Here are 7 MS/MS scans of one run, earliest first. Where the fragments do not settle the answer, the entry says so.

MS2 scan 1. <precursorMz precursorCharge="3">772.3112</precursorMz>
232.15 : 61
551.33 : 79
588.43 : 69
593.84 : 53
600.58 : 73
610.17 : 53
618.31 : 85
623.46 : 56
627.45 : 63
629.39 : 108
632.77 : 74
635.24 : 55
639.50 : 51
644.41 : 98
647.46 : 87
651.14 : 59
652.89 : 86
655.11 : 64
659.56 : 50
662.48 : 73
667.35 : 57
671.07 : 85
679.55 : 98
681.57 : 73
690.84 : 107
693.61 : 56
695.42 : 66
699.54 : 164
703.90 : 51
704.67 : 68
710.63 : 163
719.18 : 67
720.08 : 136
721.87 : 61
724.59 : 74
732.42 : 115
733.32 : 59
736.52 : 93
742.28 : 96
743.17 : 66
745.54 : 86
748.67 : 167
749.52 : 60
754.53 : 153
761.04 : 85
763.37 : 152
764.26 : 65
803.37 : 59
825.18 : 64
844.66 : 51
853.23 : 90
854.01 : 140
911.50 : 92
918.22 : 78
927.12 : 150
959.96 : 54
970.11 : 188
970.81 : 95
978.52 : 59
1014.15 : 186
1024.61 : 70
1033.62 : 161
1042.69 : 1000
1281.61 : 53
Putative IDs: unassigned

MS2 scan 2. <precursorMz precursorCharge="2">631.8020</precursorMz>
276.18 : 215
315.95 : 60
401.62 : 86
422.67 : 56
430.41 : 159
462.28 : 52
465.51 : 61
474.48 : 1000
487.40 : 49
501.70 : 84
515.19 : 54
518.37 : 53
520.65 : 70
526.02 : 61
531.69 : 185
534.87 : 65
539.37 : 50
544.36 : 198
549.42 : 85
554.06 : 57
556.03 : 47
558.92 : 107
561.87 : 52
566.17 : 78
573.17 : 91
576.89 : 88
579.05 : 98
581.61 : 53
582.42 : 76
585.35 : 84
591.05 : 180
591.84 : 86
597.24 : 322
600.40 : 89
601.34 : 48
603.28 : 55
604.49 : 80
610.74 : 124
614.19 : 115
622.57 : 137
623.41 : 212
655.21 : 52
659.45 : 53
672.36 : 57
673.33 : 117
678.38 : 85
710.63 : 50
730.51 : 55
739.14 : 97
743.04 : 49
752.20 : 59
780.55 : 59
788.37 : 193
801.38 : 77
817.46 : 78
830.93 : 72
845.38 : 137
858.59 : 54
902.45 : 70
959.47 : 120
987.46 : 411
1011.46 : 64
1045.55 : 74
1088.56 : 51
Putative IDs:
#1 AEDIRSEGETR - 95%
Matched intensity: 40%
Cleavages seen: 8 of 10
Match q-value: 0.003
Peak labels: y2 +TR at 276.18; y4 +GE at 462.28; y5 +E at 591.05; y6 +S at 678.38; y8++ +IR at 474.48; y9++ +D at 531.69; b3 +AED at 315.95; b5 +IR at 585.35; b6 +S at 672.36; b7 +E at 801.38; b8 +G at 858.59; b9 +E at 987.46; b10 +T at 1088.56; y7-NH3 at 817.46; y9-NH3 at 1045.55; b6-NH3 at 655.21; a9 at 959.47

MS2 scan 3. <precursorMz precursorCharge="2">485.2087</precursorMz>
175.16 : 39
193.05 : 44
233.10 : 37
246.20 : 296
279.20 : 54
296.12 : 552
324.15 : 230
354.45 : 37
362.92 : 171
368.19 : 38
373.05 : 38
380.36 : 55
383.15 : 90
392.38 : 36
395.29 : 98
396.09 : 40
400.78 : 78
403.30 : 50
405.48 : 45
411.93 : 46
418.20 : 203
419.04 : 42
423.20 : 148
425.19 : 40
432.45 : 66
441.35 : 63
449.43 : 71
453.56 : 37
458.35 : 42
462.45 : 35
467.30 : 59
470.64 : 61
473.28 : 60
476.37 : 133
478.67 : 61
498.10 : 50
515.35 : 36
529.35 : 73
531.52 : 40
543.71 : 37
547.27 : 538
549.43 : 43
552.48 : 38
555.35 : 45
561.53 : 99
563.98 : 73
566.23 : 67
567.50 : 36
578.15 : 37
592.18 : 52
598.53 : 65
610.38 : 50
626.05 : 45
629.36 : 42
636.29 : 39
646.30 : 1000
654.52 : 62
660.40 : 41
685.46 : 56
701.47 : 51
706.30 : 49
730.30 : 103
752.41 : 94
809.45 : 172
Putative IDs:
#1 C(+57.02)YVEGDAR - 95%
Matched intensity: 57%
Cleavages seen: 6 of 7
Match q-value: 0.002
Peak labels: y1 +R at 175.16; y2 +A at 246.20; y4 +GD at 418.20; y5 +E at 547.27; y6 +V at 646.30; y7 +Y at 809.45; b2 +C(+57.02)Y at 324.15; b3 +V at 423.20; y5-H2O at 529.35; y6-NH3 at 629.36; b6-H2O at 706.30; a2 at 296.12; a3 at 395.29; p-H2O++ at 476.37; y4 isotope at 419.04

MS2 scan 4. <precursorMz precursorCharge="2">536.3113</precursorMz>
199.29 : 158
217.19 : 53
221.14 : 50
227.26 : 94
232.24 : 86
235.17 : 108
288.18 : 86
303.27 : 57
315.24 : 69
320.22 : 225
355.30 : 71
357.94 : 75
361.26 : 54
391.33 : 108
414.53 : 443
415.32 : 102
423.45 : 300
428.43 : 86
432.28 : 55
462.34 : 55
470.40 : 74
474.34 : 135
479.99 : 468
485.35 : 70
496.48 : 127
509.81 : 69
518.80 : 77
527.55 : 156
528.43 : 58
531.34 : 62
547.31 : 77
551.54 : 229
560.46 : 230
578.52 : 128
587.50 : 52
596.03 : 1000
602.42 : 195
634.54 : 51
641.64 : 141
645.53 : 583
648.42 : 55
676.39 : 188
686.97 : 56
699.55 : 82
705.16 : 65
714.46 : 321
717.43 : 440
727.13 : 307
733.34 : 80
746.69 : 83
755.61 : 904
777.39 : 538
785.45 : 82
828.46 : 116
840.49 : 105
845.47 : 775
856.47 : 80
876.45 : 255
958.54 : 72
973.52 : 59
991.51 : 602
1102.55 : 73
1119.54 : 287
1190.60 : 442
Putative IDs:
#1 LLQDKLEGR - 99%
Matched intensity: 27%
Cleavages seen: 7 of 8
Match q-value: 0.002
Peak labels: y2 +GR at 232.24; y3 +E at 361.26; y4 +L at 474.34; y5 +K at 602.42; y6 +D at 717.43; y7 +Q at 845.47; y7++ at 423.45; y8 +L at 958.54; y8++ at 479.99; b2 +LL at 227.26; b3 +Q at 355.30; b4 +D at 470.40; b7 +KLE at 840.49; y7-NH3 at 828.46; a2 at 199.29; p-H2O++ at 527.55

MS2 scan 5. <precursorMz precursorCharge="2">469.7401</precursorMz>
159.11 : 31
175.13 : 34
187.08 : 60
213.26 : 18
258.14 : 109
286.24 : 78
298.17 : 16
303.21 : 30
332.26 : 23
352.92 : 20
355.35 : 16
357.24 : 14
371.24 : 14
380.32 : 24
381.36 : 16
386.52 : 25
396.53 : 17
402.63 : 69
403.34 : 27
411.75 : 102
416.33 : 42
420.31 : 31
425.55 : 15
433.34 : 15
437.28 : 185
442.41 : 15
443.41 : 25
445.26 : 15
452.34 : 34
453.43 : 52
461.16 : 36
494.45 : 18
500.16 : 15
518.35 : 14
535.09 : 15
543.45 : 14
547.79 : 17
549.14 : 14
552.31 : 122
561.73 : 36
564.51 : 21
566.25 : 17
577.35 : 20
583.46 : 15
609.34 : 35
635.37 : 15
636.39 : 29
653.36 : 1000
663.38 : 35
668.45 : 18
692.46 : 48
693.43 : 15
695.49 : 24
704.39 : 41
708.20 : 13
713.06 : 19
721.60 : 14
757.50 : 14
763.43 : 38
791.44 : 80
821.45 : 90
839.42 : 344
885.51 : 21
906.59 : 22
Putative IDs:
#1 VWTDYVR - 90%
Matched intensity: 58%
Cleavages seen: 5 of 6
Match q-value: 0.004
Peak labels: y1 +R at 175.13; y3 +YV at 437.28; y4 +D at 552.31; y5 +T at 653.36; y6 +W at 839.42; b2 +VW at 286.24; y5-NH3 at 636.39; y6-H2O at 821.45; a2 at 258.14; Imm-W at 159.11

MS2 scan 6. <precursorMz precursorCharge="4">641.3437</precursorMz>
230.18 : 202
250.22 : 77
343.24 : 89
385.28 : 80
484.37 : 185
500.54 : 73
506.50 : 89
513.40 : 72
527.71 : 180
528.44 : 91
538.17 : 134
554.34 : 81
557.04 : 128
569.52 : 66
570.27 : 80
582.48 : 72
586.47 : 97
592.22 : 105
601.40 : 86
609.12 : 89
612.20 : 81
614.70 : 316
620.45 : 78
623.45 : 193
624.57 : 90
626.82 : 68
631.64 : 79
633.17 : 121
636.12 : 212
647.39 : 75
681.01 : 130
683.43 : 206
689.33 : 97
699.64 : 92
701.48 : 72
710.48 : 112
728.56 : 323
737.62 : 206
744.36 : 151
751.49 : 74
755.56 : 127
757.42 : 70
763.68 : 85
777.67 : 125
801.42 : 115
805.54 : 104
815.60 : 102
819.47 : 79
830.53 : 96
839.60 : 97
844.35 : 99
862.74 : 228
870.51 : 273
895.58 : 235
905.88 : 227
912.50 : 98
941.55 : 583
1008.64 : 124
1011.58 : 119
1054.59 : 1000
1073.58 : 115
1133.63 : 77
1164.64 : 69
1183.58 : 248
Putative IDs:
#1 GQHVTVHADEPVQGVIGQTAIHLR - 99%
Matched intensity: 18%
Cleavages seen: 9 of 23
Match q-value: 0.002
Peak labels: y6 at 710.48; y8 +GQ at 895.58; y9 +I at 1008.64; y10++ +V at 554.34; y11 +G at 1164.64; y19+++ at 681.01; b8 at 830.53; b11++ +DEP at 586.47; b12++ +V at 636.12; b14++ +QG at 728.56; b12-H2O++ at 626.82; y4 or b10++ at 538.17

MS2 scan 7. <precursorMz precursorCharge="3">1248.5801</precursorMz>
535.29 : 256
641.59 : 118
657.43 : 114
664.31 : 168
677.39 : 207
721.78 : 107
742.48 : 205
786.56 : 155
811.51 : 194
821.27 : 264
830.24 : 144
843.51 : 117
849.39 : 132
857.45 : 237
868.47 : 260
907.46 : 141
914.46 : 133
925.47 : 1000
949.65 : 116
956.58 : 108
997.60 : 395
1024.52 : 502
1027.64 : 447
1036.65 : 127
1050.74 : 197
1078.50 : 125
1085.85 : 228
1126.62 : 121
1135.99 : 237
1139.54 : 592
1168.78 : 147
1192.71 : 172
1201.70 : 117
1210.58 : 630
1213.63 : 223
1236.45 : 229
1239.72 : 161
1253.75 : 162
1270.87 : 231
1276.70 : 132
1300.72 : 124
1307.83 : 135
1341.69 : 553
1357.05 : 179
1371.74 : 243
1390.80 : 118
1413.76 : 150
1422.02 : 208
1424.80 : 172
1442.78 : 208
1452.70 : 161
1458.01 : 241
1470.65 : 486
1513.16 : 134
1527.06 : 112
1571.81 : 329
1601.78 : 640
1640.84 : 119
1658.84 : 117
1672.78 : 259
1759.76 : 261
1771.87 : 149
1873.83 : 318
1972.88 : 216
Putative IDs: no peptide assigned

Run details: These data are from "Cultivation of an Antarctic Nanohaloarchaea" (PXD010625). The sample: run type: fraction series; organism: Candidatus Nanohaloarchaeum antarcticus with Halorubrum lacusprofundi (enrichment co-culture); material: cells (whole cell protein extract); extract: SDS-PAGE gel slice, in-gel trypsin digest; fraction: gel slice below 52 kDa. The proteins were cleaved with trypsin. MS instrument: Orbitrap Fusion Lumos. Expect fragment mass errors of up to 0.5 m/z.